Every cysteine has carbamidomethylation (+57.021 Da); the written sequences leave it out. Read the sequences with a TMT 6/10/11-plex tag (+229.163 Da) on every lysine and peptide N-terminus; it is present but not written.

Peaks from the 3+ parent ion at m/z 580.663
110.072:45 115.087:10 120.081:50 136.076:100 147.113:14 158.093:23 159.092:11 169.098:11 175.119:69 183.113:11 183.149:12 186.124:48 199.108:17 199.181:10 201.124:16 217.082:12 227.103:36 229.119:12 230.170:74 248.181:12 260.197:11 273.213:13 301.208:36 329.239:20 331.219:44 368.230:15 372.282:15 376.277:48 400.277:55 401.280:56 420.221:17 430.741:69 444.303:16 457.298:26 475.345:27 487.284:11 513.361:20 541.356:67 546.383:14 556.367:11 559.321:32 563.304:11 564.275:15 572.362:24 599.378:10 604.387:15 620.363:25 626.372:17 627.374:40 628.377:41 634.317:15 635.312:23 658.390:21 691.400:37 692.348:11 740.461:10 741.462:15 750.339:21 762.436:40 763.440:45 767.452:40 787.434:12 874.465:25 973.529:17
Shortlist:
1) TPIPEVSEVSSPIR | 0.99
Matched intensity: 30%
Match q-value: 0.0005
Protein's organism: Drosophila melanogaster
Precursor neutral mass: 1738.967 Da
Labelled peaks:
110.072 45 none
115.087 10 none
120.081 50 none
136.076 100 none
147.113 14 none
158.093 23 y_1-NH3+
159.092 11 none
169.098 11 none
175.119 69 y_1+
183.113 11 none
183.149 12 none
186.124 48 none
199.108 17 none
199.181 10 none
201.124 16 none
217.082 12 none
227.103 36 none
229.119 12 none
230.170 74 whole tag
248.181 12 none
260.197 11 none
273.213 13 none
301.208 36 none
329.239 20 none
331.219 44 b_1+
368.230 15 y_3-NH3+
372.282 15 none
376.277 48 none
400.277 55 a_2+
401.280 56 none
420.221 17 none
430.741 69 none
444.303 16 none
457.298 26 none
475.345 27 none
487.284 11 none
513.361 20 a_3+
541.356 67 b_3+
546.383 14 none
556.367 11 none
559.321 32 y_5+
563.304 11 none
564.275 15 none
572.362 24 none
599.378 10 none
604.387 15 none
620.363 25 none
626.372 17 none
627.374 40 none
628.377 41 none
634.317 15 none
635.312 23 none
658.390 21 y_6+
691.400 37 none
692.348 11 none
740.461 10 none
741.462 15 none
750.339 21 none
762.436 40 none
763.440 45 none
767.452 40 b_5+
787.434 12 y_7+
874.465 25 y_8+
973.529 17 y_9+

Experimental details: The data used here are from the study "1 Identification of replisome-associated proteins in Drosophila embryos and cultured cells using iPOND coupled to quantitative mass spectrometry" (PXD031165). Sample organism: Drosophila melanogaster. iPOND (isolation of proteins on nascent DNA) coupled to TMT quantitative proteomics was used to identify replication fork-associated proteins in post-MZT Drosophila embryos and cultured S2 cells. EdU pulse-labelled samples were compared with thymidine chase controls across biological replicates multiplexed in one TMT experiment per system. Conditions of this sample: extract: iPOND streptavidin pull-down of EdU-labelled nascent chromatin; multiplexed conditions: EdU pulse and thymidine chase replicates. Protein cleavage by trypsin. Fragmentation type: HCD.